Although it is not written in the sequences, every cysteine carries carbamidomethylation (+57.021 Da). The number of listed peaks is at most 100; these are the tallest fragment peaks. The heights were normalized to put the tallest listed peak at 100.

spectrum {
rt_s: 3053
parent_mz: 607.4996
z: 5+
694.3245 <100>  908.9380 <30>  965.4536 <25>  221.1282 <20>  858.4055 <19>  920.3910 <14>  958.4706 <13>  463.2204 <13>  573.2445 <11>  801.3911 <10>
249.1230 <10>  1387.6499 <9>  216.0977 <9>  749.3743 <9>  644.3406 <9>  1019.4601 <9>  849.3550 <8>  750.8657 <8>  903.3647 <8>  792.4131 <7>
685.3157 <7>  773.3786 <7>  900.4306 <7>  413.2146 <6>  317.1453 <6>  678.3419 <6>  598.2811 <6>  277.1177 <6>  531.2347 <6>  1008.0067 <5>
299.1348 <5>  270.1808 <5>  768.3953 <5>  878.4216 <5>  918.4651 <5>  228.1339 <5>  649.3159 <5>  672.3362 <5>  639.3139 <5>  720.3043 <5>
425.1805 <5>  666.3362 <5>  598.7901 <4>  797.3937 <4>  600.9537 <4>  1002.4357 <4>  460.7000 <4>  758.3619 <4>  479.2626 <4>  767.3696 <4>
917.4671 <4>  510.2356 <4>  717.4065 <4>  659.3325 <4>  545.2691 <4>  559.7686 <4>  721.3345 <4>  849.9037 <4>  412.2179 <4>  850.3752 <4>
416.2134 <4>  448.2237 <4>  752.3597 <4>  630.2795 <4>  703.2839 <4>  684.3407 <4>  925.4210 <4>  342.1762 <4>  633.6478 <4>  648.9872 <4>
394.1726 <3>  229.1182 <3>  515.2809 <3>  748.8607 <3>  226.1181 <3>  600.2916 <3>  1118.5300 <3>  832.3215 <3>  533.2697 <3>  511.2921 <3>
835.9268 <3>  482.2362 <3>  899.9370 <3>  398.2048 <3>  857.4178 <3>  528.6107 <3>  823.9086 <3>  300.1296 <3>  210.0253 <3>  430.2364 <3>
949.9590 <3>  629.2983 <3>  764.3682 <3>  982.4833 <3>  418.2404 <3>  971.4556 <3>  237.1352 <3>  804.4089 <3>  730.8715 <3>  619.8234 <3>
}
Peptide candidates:
1. INNACFEAVVVTNTIPQEDKMKHCSK [99%]
Mass error: +3.2 ppm
Intensity explained: 61%
Backbone bonds with an ion: 18 of 25
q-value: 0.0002
Species: Homo sapiens
Neutral mass: 3032.462 Da
Order not shown by the fragments: I1-N2, P16-D19, K20-M21, C24-K26
Peak labels: 216.0977 -> internal-TN | 226.1181 -> internal-PQ | 228.1339 -> b2 | 249.1230 -> internal-FE-CO | 270.1808 -> internal-AVV | 277.1177 -> internal-FE | 299.1348 -> internal-TNT-H2O | 300.1296 -> internal-NNA | 317.1453 -> internal-TNT | 342.1762 -> b3 | 394.1726 -> y3 | 413.2146 -> b4 | 416.2134 -> internal-VTNT | 463.2204 -> y11(3+) | 531.2347 -> y4 | 573.2445 -> b5 | 598.2811 -> internal-PQEDK | 639.3139 -> y16(3+) | 659.3325 -> y5 | 672.3362 -> y17(3+) | 685.3157 -> y11-H2O(2+) | 694.3245 -> y11(2+) | 703.2839 -> b6-NH3 | 720.3043 -> b6 | 750.8657 -> y12(2+) | 801.3911 -> y13(2+) | 832.3215 -> b7-NH3 | 849.3550 -> b7 | 849.9037 -> y14-NH3(2+) | 858.4055 -> y14(2+) | 899.9370 -> y15-H2O(2+) | 900.4306 -> y15-NH3(2+) | 903.3647 -> b8-NH3 | 908.9380 -> y15(2+) | 918.4651 -> y7 | 920.3910 -> b8 | 949.9590 -> y16-NH3(2+) | 958.4706 -> y16(2+) | 1002.4357 -> b9-NH3 | 1008.0067 -> y17(2+) | 1019.4601 -> b9 | 1118.5300 -> b10 | 1387.6499 -> y11

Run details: The sample is from Homo sapiens. Conditions of this sample: strain: HEK-293T; material: cells. Proteins were subjected to digestion with trypsin. MS/MS on Q Exactive, fragmentation by HCD.